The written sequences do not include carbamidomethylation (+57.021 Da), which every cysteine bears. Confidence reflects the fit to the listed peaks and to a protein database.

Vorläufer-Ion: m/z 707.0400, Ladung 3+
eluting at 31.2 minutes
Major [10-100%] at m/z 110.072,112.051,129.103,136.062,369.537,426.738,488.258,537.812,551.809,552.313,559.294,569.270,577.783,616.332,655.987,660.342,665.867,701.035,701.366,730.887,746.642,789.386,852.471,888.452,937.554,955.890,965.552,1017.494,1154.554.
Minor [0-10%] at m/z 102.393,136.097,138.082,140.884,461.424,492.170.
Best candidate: VLRTPGNNLHEVETAQGQR (confidence 90%)
Elemental formula: C88H147N31O30
Explained intensity: 81%
Backbone bonds with an ion: 8 of 18
Protein: Probable RNA-binding protein EIF1AD (EIF1AD, Q8N9N8)
Protein positions: 30-48
Species: Homo sapiens
Order not shown by the fragments: V1-N8, Q16-R19
Annotation:
110.072  H immonium
426.738  b8 2+
488.258  y4
551.809  b10 2+
552.313  b10 2+ 13C
559.294  y5
569.270  y10-NH3 2+
577.783  y10 2+
616.332  b11 2+
660.342  y6
665.867  b12 2+
701.035  prec-H2O 3+
701.366  prec-NH3 3+
789.386  y7
852.471  b8
888.452  y8
937.554  a9
965.552  b9
1017.494  y9
1154.554  y10

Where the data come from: The sample was prepared from Homo sapiens. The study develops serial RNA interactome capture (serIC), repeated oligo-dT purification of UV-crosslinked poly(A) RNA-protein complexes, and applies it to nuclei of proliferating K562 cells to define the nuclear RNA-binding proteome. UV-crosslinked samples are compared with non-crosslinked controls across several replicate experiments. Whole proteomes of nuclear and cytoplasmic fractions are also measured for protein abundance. The peptides result from digestion with trypsin. The fragmentation method was HCD.